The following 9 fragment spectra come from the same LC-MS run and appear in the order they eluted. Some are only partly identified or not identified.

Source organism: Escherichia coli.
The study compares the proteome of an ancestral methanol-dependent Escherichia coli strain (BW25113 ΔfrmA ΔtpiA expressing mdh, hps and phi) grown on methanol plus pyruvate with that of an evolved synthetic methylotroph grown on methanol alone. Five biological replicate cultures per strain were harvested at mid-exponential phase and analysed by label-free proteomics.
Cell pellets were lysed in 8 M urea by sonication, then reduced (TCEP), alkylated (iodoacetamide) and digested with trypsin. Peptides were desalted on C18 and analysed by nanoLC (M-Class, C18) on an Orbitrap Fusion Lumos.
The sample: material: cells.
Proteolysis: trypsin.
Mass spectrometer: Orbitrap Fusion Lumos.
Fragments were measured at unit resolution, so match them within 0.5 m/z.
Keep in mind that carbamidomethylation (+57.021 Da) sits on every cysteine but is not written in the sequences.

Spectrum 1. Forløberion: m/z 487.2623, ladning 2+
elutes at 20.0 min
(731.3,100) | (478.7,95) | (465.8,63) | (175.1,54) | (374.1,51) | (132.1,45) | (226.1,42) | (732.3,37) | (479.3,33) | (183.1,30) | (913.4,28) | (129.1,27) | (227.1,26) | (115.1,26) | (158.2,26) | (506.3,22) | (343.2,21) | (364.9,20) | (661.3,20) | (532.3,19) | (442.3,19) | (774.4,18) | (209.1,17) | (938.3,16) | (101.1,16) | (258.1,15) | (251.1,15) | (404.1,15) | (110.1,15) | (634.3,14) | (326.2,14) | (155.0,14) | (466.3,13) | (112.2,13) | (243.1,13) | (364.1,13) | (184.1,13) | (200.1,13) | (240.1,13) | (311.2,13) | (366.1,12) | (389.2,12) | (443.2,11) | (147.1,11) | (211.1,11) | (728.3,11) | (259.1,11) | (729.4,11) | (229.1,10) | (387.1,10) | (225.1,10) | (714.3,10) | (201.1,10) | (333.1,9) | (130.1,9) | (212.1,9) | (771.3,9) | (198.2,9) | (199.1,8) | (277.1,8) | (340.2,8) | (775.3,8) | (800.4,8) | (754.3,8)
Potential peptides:
1. (carb)-RIEQASAR, probability 85%
2. another sequence or form, probability 15%
Peak identities: 175.1 y(1), 200.1 b(1), 229.1 y(2)-NH3, 333.1 y(3), 404.1 y(4), 442.3 b(3), 478.7 prec-H2O++, 532.3 y(5), 661.3 y(6), 728.3 b(6), 774.4 y(7), 775.3 y(7) 13C

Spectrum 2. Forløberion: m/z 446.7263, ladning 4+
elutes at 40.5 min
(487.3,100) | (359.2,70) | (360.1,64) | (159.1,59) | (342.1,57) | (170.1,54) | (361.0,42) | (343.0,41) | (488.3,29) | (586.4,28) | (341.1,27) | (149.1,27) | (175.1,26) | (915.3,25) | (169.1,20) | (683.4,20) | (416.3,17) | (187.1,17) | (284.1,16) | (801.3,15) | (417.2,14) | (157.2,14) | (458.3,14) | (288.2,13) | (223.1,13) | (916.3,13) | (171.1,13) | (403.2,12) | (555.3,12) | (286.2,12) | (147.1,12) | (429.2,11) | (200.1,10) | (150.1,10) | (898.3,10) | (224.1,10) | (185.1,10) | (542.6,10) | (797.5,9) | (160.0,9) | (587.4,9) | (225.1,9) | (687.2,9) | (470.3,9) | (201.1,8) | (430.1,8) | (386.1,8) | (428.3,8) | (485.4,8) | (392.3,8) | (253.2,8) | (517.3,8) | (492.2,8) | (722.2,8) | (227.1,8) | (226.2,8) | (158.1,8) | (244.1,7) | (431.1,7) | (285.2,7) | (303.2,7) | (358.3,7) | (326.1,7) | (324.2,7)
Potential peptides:
1. WNNNRN(deam)GEDPVAIRK, probability 70%
2. WNN(deam)NRNGEDPVAIRK, probability 10%
3. WNNN(deam)RNGEDPVAIRK, probability 10%
Peak identities (best match): 147.1 y(1), 159.1 immonium W, 244.1 y(4)++, 284.1 b(2)-NH3, 286.2 y(2)-NH3, 303.2 y(2), 342.1 y(6)++, 416.3 y(3), 429.2 b(7)++, 470.3 y(4)-NH3, 487.3 y(4), 488.3 y(4) 13C, 586.4 y(5), 587.4 y(5) 13C, 683.4 y(6)

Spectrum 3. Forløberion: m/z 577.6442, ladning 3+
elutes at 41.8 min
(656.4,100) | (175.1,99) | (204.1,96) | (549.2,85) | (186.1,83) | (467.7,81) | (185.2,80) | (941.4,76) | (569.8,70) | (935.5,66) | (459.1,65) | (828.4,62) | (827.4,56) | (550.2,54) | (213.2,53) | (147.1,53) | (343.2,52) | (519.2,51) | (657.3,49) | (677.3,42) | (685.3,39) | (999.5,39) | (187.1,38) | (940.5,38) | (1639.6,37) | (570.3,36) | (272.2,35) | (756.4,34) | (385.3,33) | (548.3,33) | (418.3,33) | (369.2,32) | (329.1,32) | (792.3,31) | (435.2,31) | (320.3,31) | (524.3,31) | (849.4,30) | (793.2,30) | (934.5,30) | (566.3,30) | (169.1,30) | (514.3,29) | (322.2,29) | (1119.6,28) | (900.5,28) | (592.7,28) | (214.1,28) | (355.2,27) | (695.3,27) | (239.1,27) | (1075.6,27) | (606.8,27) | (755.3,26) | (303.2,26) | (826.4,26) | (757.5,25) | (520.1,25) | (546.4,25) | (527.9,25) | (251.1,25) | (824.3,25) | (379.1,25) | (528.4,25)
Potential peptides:
1. YRNDKN(deam)GIIHTTIGK, probability 95%
Peak identities: 147.1 y(1), 186.1 y(2)-H2O, 204.1 y(2), 303.2 b(2)-NH3, 320.3 b(2), 385.3 y(7)++, 418.3 y(4), 519.2 y(5), 527.9 y(10)++, 549.2 b(4), 606.8 b(10)++, 656.4 y(6), 677.3 b(5), 755.3 b(13)-H2O++, 792.3 b(6), 849.4 b(7), 1075.6 b(9)

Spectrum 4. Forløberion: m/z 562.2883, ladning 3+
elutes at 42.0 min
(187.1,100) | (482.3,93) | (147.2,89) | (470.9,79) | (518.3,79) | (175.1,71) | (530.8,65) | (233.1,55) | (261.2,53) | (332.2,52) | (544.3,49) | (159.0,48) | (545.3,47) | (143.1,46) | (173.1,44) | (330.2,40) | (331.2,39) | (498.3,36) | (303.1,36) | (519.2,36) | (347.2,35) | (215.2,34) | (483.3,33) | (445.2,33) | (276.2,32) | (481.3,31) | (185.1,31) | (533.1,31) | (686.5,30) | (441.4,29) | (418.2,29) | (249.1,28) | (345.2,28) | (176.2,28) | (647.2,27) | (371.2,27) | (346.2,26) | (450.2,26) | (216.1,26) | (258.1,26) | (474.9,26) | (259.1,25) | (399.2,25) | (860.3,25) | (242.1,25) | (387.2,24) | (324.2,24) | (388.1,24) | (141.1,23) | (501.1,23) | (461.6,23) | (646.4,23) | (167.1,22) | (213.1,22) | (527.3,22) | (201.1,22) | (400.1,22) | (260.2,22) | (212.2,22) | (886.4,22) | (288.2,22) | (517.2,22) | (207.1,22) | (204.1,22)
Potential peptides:
1. SRTHLTEDVIN(deam)AAEK, probability 98%
Peak identities: 147.2 y(1), 173.1 b(3)++, 276.2 y(2), 345.2 b(3), 347.2 y(3), 418.2 y(4), 470.9 b(8)++ or b(13)+++, 481.3 y(13)+++, 482.3 b(4), 483.3 b(4) 13C, 533.1 y(5), 646.4 y(6), 860.3 y(8)

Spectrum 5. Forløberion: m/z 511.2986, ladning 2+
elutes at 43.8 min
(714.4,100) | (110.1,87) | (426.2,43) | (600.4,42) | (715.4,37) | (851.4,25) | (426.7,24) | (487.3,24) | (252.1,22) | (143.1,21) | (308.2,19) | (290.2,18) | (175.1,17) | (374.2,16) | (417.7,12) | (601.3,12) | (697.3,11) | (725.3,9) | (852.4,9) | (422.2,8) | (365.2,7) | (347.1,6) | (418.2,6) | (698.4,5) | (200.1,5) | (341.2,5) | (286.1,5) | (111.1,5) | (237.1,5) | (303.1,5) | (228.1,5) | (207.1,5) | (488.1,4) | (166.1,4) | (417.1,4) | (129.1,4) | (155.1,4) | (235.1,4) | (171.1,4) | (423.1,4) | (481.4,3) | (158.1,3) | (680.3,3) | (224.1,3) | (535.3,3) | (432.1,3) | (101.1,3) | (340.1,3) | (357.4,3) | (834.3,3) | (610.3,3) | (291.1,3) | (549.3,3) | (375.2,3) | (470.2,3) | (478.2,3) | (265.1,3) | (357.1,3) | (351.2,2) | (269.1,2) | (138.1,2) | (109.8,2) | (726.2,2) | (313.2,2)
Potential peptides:
1. AVHNLLAQR, probability 99%
Peak identities: 110.1 immonium H, 143.1 a(2), 158.1 y(1)-NH3, 171.1 b(2), 175.1 y(1), 286.1 y(2)-NH3, 290.2 b(3)-H2O, 303.1 y(2), 308.2 b(3), 374.2 y(3), 375.2 y(3) 13C, 422.2 b(4), 426.2 y(7)++, 470.2 y(4)-NH3, 487.3 y(4), 488.1 y(4) 13C, 535.3 b(5), 600.4 y(5), 601.3 y(5) 13C, 697.3 y(6)-NH3, 698.4 y(6)-NH3 13C, 714.4 y(6), 715.4 y(6) 13C, 851.4 y(7), 852.4 y(7) 13C

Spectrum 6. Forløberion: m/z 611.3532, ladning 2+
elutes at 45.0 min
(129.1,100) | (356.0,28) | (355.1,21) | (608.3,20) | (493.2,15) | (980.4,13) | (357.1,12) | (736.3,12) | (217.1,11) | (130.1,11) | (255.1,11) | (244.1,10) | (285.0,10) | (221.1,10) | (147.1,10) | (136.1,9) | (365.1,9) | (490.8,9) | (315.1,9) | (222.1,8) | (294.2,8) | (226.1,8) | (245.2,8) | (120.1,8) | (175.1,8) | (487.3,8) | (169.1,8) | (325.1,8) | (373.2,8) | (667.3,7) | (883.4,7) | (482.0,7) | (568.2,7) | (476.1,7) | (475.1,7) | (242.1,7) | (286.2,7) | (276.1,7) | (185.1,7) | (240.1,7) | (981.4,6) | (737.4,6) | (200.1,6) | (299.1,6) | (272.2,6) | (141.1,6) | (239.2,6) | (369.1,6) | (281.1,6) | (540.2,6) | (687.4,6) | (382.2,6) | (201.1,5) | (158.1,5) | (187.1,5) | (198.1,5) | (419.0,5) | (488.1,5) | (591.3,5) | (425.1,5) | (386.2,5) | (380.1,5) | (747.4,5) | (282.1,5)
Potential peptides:
1. IKPFKN(deam)QAFK, probability 98%
Peak identities: 120.1 immonium F, 129.1 y(1)-H2O, 147.1 y(1), 242.1 b(2), 276.1 y(2)-H2O, 294.2 y(2), 365.1 y(3), 475.1 y(4)-H2O, 476.1 y(4)-NH3, 490.8 y(8)++, 493.2 y(4), 591.3 y(5)-NH3, 608.3 y(5), 736.3 y(6), 737.4 y(6) 13C, 883.4 y(7), 980.4 y(8), 981.4 y(8) 13C

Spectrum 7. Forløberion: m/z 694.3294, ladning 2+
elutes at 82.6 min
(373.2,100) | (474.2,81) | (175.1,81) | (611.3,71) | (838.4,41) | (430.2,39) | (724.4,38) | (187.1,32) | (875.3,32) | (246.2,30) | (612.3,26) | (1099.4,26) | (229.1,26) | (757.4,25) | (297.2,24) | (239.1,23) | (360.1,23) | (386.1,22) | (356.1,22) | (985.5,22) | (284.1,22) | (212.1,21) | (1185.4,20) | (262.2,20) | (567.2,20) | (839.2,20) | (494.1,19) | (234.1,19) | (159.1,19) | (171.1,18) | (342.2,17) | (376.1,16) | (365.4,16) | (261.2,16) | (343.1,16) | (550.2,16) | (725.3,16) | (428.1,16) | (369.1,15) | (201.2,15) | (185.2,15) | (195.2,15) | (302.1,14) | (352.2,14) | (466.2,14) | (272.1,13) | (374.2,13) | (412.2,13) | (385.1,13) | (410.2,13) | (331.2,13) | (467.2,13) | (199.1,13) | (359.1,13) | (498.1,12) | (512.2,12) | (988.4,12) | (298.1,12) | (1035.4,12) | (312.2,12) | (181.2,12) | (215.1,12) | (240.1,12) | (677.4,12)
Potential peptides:
1. (carb)-MNNFNLHTPTR, probability 25%
2. another sequence or form, probability 75%
Peak identities: 175.1 y(1), 272.1 b(2)-NH3, 373.2 y(3), 374.2 y(3) 13C, 385.1 b(3)-H2O, 386.1 b(3)-NH3, 474.2 y(4), 550.2 b(4), 611.3 y(5), 612.3 y(5) 13C, 724.4 y(6), 725.3 y(6) 13C, 838.4 y(7), 839.2 y(7) 13C, 985.5 y(8), 1099.4 y(9)

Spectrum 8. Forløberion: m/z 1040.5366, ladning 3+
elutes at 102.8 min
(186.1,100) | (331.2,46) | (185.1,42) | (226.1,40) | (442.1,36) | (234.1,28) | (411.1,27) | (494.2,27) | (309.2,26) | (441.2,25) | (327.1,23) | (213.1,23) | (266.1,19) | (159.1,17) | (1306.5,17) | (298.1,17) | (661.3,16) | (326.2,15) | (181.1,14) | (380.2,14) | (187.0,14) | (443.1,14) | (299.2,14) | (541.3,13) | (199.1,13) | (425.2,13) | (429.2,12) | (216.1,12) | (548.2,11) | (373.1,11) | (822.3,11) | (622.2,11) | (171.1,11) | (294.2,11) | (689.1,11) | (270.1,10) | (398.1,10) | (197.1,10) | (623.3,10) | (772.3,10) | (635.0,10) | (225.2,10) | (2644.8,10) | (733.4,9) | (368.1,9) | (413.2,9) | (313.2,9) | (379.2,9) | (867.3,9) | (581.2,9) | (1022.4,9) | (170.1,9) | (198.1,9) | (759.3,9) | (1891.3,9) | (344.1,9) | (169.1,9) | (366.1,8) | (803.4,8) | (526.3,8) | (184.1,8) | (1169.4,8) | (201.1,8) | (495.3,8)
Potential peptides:
1. VLGKPQTDPTLEWFLSHCHIHKYPSK picked at isotope +1, probability 99%
Peak identities: 159.1 immonium W, 185.1 a(2), 213.1 b(2), 216.1 y(2)-H2O, 234.1 y(2), 270.1 b(3), 313.2 y(3)-H2O, 331.2 y(3), 380.2 b(4)-H2O or y(6)++, 398.1 b(4), 494.2 y(4), 622.2 y(5), 733.4 b(13)++, 759.3 y(6), 1169.4 y(9), 1306.5 y(10)

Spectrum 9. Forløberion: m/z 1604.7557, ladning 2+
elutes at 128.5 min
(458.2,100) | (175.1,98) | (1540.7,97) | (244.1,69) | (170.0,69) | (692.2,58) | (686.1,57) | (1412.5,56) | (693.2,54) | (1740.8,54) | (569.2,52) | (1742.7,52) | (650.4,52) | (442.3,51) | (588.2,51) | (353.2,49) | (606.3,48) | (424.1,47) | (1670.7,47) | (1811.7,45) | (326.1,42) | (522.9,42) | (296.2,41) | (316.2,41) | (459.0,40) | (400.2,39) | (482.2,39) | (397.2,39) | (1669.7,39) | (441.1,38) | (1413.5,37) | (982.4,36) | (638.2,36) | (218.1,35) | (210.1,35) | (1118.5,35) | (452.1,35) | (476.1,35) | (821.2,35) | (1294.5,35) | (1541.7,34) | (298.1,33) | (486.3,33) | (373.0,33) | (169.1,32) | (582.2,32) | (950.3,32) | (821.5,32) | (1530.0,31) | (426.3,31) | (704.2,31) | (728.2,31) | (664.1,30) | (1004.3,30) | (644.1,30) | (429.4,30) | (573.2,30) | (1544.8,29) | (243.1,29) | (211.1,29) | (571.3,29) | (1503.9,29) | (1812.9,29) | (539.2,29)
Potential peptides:
1. ELAGVSEVSFTEFAAEKGYELEESFPADR picked at isotope +1, probability 90%
Peak identities: 175.1 y(1), 243.1 b(2), 296.2 b(3)-H2O, 452.1 b(5)-H2O, 458.2 y(4), 459.0 y(4) 13C, 539.2 b(6)-H2O, 686.1 b(7), 692.2 y(6), 821.2 y(7), 950.3 y(8), 1412.5 y(12), 1413.5 y(12) 13C, 1540.7 y(13), 1541.7 y(13) 13C, 1669.7 y(14), 1670.7 y(14) 13C, 1740.8 y(15), 1811.7 y(16), 1812.9 y(16) 13C